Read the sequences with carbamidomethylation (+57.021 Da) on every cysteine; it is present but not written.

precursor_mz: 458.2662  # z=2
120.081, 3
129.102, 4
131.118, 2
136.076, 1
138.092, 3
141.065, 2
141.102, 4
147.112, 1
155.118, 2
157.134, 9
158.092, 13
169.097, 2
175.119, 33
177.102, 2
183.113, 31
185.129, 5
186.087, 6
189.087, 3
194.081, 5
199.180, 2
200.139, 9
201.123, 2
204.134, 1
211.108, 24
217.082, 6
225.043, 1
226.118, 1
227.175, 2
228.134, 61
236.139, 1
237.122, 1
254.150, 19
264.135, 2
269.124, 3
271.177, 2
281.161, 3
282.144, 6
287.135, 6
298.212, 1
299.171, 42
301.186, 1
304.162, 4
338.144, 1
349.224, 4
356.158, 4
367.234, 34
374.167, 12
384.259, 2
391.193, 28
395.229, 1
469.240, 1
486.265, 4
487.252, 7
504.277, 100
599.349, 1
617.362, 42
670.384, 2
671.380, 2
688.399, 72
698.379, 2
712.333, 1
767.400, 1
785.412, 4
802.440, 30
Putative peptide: LNAIISER (near certain, 99%)
Calculated monoisotopic mass: 914.5185 Da | Precursor error: -0.7 ppm | Bonds covered: 7 of 7 | Observed mass: 914.518 Da | Residues whose order the peaks leave open: none
Interpreted peaks: 504.277 (y4); 688.399 (y6); 228.134 (b2); 299.171 (b3); 617.362 (y5); 175.119 (y1); 183.113 (int. IS-H2O); 802.440 (y7); 391.193 (y3); 211.108 (b2-NH3); 158.092 (y1-NH3); 374.167 (y3-NH3); 200.139 (a2); 157.134 (int. AI-CO); 487.252 (y4-NH3); 186.087 (int. NA); 217.082 (int. SE); 282.144 (b3-NH3); 287.135 (y2-NH3); 185.129 (int. AI); 486.265 (y4-H2O); 304.162 (y2); 785.412 (y7-NH3); 189.087 (int. SE-CO); 281.161 (b3-H2O); 199.180 (int. II-CO); 201.123 (int. IS); 271.177 (a3); 670.384 (y6-H2O); 227.175 (int. II); 298.212 (int. AII); 395.229 (b4-NH3); 599.349 (y5-H2O)

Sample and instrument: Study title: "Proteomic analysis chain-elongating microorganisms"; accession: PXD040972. Sample conditions: organism: Clostridium kluyveri-dominated enrichment culture; material: cell pellet; medium: mineral medium. Protease for the digest: trypsin. Acquisition details: instrument Q Exactive, fragmentation HCD.